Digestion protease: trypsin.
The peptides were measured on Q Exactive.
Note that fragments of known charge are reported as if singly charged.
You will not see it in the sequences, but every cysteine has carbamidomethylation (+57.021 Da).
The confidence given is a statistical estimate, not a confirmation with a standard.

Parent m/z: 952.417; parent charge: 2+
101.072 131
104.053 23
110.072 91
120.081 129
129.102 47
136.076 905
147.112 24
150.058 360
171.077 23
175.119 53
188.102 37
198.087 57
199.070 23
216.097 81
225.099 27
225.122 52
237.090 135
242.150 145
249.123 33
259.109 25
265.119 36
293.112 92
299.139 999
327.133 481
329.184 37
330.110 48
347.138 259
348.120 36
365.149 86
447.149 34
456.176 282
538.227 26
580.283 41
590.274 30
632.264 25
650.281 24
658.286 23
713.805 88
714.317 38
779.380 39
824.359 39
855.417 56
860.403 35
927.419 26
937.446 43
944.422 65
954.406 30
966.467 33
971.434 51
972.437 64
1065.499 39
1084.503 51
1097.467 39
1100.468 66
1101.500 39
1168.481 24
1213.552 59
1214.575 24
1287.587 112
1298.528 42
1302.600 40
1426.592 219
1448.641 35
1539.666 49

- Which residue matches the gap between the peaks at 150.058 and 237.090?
  Taking the difference yields 87.032, in agreement with serine (S), residue mass 87.032.

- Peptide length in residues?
  Peptide length = 16 residues.

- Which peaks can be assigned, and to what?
  101.072	Imm-Q
104.053	Imm-M
110.072	Imm-H
120.081	Imm-F
136.076	Imm-Y
150.058	y1
188.102	QS-28 internal
198.087	QS-18 internal
216.097	QS internal
225.099	HS internal
237.090	y2
242.150	QI internal
265.119	YE-28 internal
293.112	YE internal
299.139	a2
327.133	b2
329.184	IQS internal
347.138	y3-18
348.120	y3-17
365.149	y3
456.176	b3
713.805	b12^2+
944.422	y8
1097.467	b9
1298.528	b11
1426.592	b12
1448.641	y13
1539.666	b13

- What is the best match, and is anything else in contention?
  YYEFGTQAHSNQIQSM 0.99

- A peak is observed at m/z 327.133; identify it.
  Peak m/z 327.133 -> b2: the first 2 residues (YY), charge 1+.

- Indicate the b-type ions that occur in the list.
  b2, b3, b9, b11, b12 and b13.

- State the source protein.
  Beta-crystallin A2 (cryba2a, Q6IQU2), residues 177 to 192.

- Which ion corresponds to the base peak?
  At m/z 299.139 the ion is a2, which denotes the first 2 residues (YY), charge 1+, minus CO.